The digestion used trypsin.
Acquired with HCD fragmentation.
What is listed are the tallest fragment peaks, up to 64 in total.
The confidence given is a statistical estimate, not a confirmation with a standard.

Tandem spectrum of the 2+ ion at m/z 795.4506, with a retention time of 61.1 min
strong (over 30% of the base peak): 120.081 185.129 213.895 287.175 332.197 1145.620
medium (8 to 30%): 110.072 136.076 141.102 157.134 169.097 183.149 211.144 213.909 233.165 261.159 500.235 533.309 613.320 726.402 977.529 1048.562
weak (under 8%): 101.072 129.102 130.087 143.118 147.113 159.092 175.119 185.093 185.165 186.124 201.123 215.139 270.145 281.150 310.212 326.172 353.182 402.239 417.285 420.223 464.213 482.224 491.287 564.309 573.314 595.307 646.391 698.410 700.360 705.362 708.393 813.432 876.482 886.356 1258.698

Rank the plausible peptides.
1. ALFLPATTEILSWK | 99%

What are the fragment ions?
120.081 [Imm-F] | 129.102 [y1-18] | 130.087 [y1-17] | 141.102 [PA-28 internal] | 147.113 [y1] | 157.134 [a2] | 159.092 [Imm-W] | 169.097 [PA internal] | 183.149 [LP-28 internal] | 185.129 [b2] | 201.123 [LS internal] | 211.144 [LP internal] | 233.165 [LF-28 internal] | 261.159 [LF internal] | 270.145 [PAT internal] | 332.197 [b3] | 420.223 [y3] | 500.235 [PATTE internal] | 533.309 [y4] | 564.309 [y10-18^2+] | 573.314 [y10^2+] | 613.320 [PATTEI internal] | 646.391 [y5] | 876.482 [y7] | 977.529 [y8] | 1048.562 [y9] | 1145.620 [y10] | 1258.698 [y11]